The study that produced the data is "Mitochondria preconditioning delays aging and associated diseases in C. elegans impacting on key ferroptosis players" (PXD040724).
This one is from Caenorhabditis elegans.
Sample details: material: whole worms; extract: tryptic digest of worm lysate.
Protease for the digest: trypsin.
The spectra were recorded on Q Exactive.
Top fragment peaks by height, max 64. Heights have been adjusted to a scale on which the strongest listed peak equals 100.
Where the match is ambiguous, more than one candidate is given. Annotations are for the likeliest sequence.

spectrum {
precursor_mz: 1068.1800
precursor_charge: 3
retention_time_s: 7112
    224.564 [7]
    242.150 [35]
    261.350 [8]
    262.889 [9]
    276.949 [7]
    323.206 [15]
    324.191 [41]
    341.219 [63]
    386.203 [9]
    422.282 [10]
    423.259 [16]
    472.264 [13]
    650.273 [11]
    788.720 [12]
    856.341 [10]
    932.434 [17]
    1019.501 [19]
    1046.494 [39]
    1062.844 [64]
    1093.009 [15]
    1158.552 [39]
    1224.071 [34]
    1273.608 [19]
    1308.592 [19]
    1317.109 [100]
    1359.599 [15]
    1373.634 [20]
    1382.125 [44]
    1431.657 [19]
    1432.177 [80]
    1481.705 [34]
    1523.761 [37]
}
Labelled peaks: 932.434 [y8]; 1046.494 [y9]; 1273.608 [y11]; 1523.761 [y13]; 1019.501 [y18(2+)]; 1382.125 [y24(2+)]; 1431.657 [y25(2+)]; 242.150 [b2]; 341.219 [b3]; 386.203 [y3-18]; 1373.634 [y24-17(2+)]; 323.206 [b3-18]; 324.191 [b3-17]; 422.282 [b4-18]; 423.259 [b4-17]
Match: QLVVMGEMNYGENTIHININGQQSQEQK
Certainty: 90%
Modifications: none | Molecular formula: C134H216N40O47S2 | Monoisotopic mass: 3201.5183 Da | Share of listed intensity explained: 46% | Bonds covered: 8 of 27 | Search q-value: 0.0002 | Protein match: Vitellogenin-6 (vit-6, P18948) | Species: Caenorhabditis elegans | Residues the ladder does not order: Q1-L2, M5-Y10, G11-I15, H16-I17, N18-I19, G21-K28